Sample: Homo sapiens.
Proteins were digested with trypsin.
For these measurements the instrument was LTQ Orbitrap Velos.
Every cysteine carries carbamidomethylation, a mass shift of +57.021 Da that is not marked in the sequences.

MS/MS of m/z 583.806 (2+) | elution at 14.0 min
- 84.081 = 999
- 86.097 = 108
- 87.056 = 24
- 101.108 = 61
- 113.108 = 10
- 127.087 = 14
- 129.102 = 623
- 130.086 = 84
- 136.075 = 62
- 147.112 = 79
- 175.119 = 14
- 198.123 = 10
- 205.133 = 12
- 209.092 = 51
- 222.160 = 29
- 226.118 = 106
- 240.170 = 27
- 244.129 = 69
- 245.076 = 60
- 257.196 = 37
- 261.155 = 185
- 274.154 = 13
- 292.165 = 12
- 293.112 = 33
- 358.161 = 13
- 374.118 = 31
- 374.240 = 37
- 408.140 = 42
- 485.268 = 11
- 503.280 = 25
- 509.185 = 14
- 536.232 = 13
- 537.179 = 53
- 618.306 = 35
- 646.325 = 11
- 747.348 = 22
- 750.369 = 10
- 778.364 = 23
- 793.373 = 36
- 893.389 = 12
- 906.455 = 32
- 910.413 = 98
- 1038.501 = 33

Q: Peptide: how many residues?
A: 9 residues long.

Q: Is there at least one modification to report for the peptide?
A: No modification to report.

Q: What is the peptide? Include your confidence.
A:
1. KKYEDEINK [firm]

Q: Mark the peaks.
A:
84.081  K-NH3 immonium
129.102  y(1)-H2O
261.155  y(2)
86.097  L/I immonium
910.413  y(7)
130.086  y(1)-NH3
147.112  y(1)
244.129  y(2)-NH3
136.075  Y immonium
101.108  a(1)
537.179  int. YEDE
408.140  int. YED
257.196  b(2)
374.240  y(3)
793.373  b(6)
618.306  y(5)
1038.501  y(8)
906.455  b(7)
374.118  int. EDE
240.170  b(2)-NH3
503.280  y(4)
87.056  N immonium
747.348  y(6)
358.161  int. DEI
536.232  int. KYED
893.389  y(7)-NH3
646.325  b(5)-H2O
485.268  y(4)-H2O